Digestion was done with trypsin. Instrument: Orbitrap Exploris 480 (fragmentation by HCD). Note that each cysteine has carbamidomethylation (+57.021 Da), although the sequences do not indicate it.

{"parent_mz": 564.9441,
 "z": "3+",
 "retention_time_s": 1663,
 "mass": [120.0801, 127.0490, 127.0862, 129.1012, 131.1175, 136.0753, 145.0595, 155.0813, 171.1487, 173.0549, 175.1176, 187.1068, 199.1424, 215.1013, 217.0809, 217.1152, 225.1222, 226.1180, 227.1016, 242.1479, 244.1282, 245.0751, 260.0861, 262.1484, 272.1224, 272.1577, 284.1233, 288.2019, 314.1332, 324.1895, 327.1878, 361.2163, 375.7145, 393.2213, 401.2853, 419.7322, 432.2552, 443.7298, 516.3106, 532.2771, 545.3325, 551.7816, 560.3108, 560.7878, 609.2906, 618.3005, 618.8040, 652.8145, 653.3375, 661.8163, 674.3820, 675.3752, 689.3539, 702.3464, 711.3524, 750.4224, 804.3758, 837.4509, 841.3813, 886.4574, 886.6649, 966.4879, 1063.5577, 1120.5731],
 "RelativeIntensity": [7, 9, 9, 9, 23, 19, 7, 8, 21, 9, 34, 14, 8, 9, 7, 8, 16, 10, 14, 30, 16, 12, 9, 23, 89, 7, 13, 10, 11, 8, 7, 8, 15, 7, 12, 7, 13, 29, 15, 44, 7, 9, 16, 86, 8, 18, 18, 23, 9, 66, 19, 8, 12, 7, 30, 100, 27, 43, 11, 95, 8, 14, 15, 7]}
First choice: GDVVSDGPESPHDILR, very high
Chemical formula: C71H113N21O27; Calculated monoisotopic mass: 1691.8115 Da; Error: -0.6 ppm; Order not fixed by the main ion series: G1-D2
Identified fragments: 127.0862 GP-CO internal; 145.0595 a2; 155.0813 GP internal; 171.1487 VV-CO internal; 173.0549 b2; 175.1176 y1; 187.1068 VS internal; 199.1424 VV internal; 215.1013 DV internal; 217.0809 ES internal; 227.1016 PE internal; 244.1282 a3; 260.0861 SDG internal; 272.1224 b3; 284.1233 GPE internal; 288.2019 y2; 314.1332 PES internal; 327.1878 y5++; 375.7145 y6++; 401.2853 y3; 516.3106 y4; 532.2771 y9++; 551.7816 y10-H2O++; 560.7878 y10++; 609.2906 y11-H2O++; 618.3005 y11++; 618.8040 y11++ iso1; 652.8145 y12-H2O++; 661.8163 y12++; 702.3464 y13-H2O++; 711.3524 y13++; 750.4224 y6; 837.4509 y7; 966.4879 y8; 1120.5731 y10